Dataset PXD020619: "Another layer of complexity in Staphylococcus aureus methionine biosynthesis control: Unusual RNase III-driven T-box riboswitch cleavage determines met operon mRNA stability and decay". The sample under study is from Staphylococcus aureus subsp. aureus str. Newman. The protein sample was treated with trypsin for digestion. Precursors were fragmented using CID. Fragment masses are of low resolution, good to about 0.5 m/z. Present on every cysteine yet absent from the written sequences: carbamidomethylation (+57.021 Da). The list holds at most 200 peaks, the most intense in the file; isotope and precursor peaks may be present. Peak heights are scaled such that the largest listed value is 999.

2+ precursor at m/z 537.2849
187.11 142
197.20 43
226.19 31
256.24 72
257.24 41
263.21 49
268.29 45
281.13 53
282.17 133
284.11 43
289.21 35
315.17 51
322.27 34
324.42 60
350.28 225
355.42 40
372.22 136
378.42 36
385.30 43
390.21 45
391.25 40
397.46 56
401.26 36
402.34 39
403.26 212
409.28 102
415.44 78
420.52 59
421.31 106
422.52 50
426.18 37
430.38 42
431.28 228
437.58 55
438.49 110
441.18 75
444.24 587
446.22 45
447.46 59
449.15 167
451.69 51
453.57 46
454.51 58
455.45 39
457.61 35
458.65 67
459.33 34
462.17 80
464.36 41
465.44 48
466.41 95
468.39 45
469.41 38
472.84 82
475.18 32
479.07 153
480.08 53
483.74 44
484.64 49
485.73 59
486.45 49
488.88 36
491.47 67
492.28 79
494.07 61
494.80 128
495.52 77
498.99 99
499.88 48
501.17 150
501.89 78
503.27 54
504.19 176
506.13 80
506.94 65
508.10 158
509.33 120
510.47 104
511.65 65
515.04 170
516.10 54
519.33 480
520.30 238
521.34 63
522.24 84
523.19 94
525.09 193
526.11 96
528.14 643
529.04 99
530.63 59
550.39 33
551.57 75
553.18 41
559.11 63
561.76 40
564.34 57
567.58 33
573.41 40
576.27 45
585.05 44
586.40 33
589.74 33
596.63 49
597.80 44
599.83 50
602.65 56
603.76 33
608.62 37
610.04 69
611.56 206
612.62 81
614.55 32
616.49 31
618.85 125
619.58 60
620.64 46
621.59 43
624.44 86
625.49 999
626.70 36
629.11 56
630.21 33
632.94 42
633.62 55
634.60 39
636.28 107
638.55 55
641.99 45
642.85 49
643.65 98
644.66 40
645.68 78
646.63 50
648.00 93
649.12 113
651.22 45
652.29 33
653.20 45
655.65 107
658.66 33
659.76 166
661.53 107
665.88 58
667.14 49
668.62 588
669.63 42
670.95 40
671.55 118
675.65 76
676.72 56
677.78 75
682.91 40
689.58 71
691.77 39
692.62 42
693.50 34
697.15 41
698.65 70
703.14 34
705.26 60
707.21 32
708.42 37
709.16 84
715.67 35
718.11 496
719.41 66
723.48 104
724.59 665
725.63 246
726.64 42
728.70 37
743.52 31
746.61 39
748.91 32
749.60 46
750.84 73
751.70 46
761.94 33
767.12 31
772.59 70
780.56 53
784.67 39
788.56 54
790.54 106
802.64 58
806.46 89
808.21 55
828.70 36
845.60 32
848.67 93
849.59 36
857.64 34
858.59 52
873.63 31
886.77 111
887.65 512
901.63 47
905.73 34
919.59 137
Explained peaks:
m/z 625.49: y5
m/z 724.59: y6
m/z 528.14: precursor-H2O 2+
m/z 444.24: y7 2+
m/z 887.65: y7
m/z 725.63: y6 13C
m/z 431.28: b4-H2O
m/z 350.28: b3
m/z 187.11: b2
m/z 919.59: b8
m/z 510.47: y4
m/z 806.46: b7
m/z 564.34: b5
m/z 268.29: y2
m/z 322.27: a3
Proposed peptide: ADYVDEILK(+8.01)
Reliability: high, 99%
Mods: a heavy SILAC label on K9; Calculated mass: 1072.5532 Da; Precursor error: +1.9 ppm; Intensity explained: 26%; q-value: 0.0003; Protein match: Phage anti-repressor protein (NWMN_0995, A0A0H3KC58); Location: 159-167; Taxon: Staphylococcus aureus